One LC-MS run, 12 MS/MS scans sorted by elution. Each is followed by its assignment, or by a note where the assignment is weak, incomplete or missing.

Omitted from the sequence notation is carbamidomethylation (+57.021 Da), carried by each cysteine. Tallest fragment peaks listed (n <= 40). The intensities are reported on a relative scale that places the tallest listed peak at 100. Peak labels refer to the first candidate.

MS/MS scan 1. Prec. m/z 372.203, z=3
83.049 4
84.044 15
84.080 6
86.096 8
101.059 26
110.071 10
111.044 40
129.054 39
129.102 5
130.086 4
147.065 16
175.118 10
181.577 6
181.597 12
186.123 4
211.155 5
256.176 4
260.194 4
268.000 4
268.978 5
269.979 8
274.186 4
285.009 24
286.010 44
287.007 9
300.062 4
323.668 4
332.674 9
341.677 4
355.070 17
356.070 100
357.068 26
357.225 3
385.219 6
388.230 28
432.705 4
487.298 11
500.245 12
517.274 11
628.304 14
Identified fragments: 84.04 E-H2O immonium, 175.12 y1, 256.18 b2, 274.19 y2, 357.23 a3, 385.22 b3, 388.23 y3, 487.30 y4, 500.25 b4, 628.30 b5
Possible sequences:
- RVEDQVNVR [confident, 99%]
Matched intensity: 19%
Bond coverage: 7 of 8
Organism: Homo sapiens

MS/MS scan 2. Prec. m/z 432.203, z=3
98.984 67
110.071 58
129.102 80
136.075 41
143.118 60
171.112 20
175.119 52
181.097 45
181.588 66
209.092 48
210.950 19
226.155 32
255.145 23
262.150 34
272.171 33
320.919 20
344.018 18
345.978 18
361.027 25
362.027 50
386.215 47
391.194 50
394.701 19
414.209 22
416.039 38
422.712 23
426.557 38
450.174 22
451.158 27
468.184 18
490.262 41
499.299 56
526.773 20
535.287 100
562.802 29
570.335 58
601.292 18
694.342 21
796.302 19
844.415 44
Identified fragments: 110.07 H immonium, 175.12 y1, 255.15 y2-NH3, 272.17 y2, 386.22 y3, 414.21 y7++, 450.17 b4-H2O, 451.16 b4-NH3, 468.18 b4, 499.30 y4, 570.34 y5, 796.30 b7
Possible sequences:
- QHSDPCALNPR [confident, 99%]
Matched intensity: 29%
Bond coverage: 6 of 10
Organism: Homo sapiens

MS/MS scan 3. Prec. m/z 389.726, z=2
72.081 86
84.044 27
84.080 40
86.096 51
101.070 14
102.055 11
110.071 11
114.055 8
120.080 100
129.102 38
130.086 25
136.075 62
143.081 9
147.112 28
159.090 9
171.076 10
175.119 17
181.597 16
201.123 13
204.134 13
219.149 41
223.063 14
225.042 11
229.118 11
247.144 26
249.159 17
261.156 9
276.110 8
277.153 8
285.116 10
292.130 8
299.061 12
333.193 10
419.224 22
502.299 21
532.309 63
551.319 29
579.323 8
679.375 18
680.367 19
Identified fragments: 72.08 V immonium, 84.04 Q-NH3 immonium, 84.08 K-NH3 immonium, 86.10 L/I immonium, 101.07 Q immonium, 120.08 F immonium, 129.10 y1-H2O, 130.09 y1-NH3, 147.11 y1, 201.12 LS internal, 204.13 y2, 219.15 a2, 247.14 b2, 419.22 y4, 532.31 y5, 679.38 y6
Possible sequences:
- VFLSQGK [confident, 99%]
Matched intensity: 63%
Bond coverage: 5 of 6
Organism: Homo sapiens

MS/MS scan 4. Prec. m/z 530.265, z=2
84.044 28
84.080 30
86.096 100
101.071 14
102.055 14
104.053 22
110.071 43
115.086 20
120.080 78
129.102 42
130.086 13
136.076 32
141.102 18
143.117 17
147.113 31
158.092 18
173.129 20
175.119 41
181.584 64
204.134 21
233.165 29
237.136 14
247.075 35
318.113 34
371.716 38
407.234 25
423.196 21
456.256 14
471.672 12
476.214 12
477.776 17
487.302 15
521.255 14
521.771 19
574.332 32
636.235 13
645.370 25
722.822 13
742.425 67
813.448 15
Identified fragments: 104.05 M immonium, 158.09 y1-NH3, 175.12 y1, 247.08 b2, 318.11 b3, 371.72 y8++, 407.23 y9++, 487.30 y5, 574.33 y6, 645.37 y7, 742.43 y8
Possible sequences:
- MDAPASAAAVR [confident, 99%]
Matched intensity: 31%
Bond coverage: 6 of 10
Organism: Homo sapiens

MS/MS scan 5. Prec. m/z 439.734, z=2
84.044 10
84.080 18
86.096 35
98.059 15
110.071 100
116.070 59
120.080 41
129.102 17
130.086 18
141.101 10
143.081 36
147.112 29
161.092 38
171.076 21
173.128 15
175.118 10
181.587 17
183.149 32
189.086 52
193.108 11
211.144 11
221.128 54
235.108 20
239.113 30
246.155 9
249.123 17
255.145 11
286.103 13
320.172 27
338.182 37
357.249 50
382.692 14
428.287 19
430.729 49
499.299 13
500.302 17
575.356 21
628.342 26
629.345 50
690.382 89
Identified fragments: 84.08 K-NH3 immonium, 86.10 L/I immonium, 120.08 F immonium, 129.10 y1-H2O, 130.09 y1-NH3, 147.11 y1, 161.09 a2, 171.08 b2-H2O, 183.15 PI-CO internal, 189.09 b2, 211.14 PI internal, 286.10 b3-H2O, 357.25 y3, 428.29 y4, 430.73 prec-H2O++, 575.36 y5, 690.38 y6
Possible sequences:
- STDFAPIK [confident, 99%]
Matched intensity: 48%
Bond coverage: 5 of 7
Organism: Homo sapiens

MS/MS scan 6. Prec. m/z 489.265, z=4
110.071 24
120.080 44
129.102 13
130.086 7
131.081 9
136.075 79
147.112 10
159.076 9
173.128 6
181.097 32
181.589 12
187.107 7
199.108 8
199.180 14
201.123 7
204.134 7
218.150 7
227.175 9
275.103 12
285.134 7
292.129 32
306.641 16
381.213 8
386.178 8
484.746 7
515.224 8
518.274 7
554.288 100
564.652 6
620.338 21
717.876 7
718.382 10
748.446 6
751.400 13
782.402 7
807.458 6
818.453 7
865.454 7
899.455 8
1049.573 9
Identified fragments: 110.07 H immonium, 120.08 F immonium, 564.65 y15+++, 717.88 b13-NH3++, 718.38 b13-NH3++ 13C, 899.46 y8
Possible sequences:
- FDVTLLHTKPEVAAQER [possible, 60%]

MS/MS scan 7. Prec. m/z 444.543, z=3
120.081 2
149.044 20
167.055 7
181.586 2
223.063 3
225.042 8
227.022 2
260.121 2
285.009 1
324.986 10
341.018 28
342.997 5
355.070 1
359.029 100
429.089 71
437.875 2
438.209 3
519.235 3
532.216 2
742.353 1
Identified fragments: 260.12 y4++, 519.24 y4
Possible sequences:
- WTQVNPSPSCR [possible, 60%]

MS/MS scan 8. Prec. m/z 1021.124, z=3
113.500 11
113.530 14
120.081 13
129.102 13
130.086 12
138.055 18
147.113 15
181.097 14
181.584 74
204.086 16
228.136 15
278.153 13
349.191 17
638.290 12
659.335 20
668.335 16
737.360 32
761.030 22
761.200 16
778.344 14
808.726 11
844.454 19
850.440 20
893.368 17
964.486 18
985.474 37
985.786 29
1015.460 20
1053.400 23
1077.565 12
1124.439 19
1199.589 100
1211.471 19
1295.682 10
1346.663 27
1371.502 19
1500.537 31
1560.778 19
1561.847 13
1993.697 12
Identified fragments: 129.10 y1-H2O, 130.09 y1-NH3, 147.11 y1, 228.14 QV internal, 278.15 y2, 349.19 y3, 638.29 b6, 659.34 b13-H2O++, 668.34 b13++, 737.36 b7, 778.34 y7, 850.44 b8, 893.37 y8, 964.49 b9, 1015.46 prec-NH3+++, 1053.40 y9, 1077.57 b10, 1124.44 y10, 1211.47 y11, 1371.50 y12, 1500.54 y13, 1561.85 b15
Possible sequences:
- SEQVHGVINLGNSLIECSACDGNEEAMK [confident, 99%]
Matched intensity: 46%
Bond coverage: 16 of 27
Organism: Homo sapiens

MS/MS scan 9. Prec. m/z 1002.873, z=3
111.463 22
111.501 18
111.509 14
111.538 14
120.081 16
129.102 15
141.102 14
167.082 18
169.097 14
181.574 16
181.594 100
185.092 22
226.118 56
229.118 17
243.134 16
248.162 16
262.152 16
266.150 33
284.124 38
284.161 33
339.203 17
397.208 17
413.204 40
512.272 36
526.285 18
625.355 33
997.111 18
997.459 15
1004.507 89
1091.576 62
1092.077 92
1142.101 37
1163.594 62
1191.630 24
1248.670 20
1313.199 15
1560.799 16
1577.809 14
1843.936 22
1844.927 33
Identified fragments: 129.10 y1-H2O, 248.16 y2, 266.15 b3-H2O, 284.16 b3, 339.20 PQL internal, 397.21 PAVE internal, 413.20 PSVE internal, 512.27 b5, 526.29 PSVEI internal, 625.36 b6, 1091.58 y19++, 1092.08 y19++ 13C, 1142.10 y20++, 1191.63 y21++, 1843.94 y16, 1844.93 y16 13C
Possible sequences:
- VPSVEIVTPQLPAVEIEEGRLEMIETK [probable, 90%]
Matched intensity: 45%
Bond coverage: 7 of 26
Organism: Homo sapiens

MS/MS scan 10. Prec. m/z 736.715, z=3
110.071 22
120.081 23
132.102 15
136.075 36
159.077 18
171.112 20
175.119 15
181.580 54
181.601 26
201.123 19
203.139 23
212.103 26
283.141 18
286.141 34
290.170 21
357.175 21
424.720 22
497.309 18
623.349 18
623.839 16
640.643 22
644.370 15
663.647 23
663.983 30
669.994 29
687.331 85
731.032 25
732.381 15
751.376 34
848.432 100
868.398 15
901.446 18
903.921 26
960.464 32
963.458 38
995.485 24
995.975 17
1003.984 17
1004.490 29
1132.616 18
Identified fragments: 120.08 F immonium, 357.18 QID internal, 424.72 y7++, 497.31 b5, 751.38 y6, 848.43 y7, 963.46 y8
Possible sequences:
- LAALQFSSSVQIDPPFSSWK [probable, 90%]
Matched intensity: 24%
Bond coverage: 4 of 19
Organism: Homo sapiens

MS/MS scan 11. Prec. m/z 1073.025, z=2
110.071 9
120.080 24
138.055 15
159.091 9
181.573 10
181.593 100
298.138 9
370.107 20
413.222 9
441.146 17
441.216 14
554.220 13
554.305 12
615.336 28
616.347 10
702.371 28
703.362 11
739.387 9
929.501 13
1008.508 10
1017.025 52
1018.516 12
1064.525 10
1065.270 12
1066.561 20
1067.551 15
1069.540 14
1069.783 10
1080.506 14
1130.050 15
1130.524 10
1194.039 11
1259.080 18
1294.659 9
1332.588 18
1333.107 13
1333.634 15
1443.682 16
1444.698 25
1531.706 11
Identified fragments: 120.08 F immonium, 413.22 a4, 441.22 b4, 554.31 b5, 615.34 y5, 702.37 y6, 929.50 y8, 1008.51 y17-H2O++, 1064.53 prec-NH3++, 1443.68 b12, 1444.70 y12-H2O
Possible sequences:
- (-17.03)-QMVVLEEEFQNISPEELK [probable, 90%]
Matched intensity: 28%
Bond coverage: 5 of 17
Organism: Homo sapiens

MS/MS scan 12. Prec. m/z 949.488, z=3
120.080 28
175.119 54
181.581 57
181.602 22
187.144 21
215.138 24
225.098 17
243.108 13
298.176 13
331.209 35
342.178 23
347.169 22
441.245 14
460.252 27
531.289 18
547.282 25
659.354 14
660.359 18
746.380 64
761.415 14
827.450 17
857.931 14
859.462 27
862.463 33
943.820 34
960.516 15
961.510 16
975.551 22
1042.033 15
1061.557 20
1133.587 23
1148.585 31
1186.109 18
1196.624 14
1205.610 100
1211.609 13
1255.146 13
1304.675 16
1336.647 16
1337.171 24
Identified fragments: 175.12 y1, 187.14 a2, 215.14 b2, 331.21 y3, 460.25 y4, 531.29 y5, 659.35 y6, 746.38 y7, 827.45 b7, 859.46 y8, 943.82 prec-NH3+++, 960.52 y9, 1061.56 y10, 1148.59 y11
Possible sequences:
- TLEQLLEIQGAMEELSTTLSQAEGVR [probable, 90%]
Matched intensity: 40%
Bond coverage: 12 of 25
Organism: Homo sapiens

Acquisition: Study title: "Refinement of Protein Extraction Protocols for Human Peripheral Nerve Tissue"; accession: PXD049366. Taxonomy: Homo sapiens. Conditions of this sample: material: sural nerve tissue, fresh frozen; extract: RIPA buffer, Bullet Blender. Proteolytic enzyme: trypsin. Note that the data were acquired on Orbitrap Eclipse with HCD fragmentation.